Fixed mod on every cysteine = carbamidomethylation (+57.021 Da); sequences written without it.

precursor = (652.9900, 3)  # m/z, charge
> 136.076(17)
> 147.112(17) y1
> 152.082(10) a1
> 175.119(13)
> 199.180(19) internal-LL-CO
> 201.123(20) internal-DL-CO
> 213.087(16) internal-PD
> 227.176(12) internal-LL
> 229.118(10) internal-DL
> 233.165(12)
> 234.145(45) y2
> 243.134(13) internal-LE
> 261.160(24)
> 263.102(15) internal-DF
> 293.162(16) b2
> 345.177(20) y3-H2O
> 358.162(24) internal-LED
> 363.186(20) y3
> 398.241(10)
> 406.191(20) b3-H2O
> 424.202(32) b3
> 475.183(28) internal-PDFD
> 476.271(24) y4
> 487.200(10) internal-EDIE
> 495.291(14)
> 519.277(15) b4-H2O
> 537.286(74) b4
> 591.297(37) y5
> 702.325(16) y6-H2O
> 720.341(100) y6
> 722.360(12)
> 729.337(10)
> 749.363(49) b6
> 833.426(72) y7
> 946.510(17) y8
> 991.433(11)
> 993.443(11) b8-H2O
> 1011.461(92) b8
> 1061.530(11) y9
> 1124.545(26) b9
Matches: {"(ac)-HLMLPDFDLLEDIESK": "99%"}
Molecular formula: C88H137N19O29S | Calculated monoisotopic mass: 1955.9550 Da | Error: -3.5 ppm | Matched intensity: 88% | Protein match: X-ray repair cross-complementing protein 5 (XRCC5, P13010) | Protein positions: 82-97 | Species: Homo sapiens | Neutral mass: 1955.948 Da

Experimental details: The sample material stems from Homo sapiens. Proteins were subjected to digestion with trypsin. Fragmentation by HCD.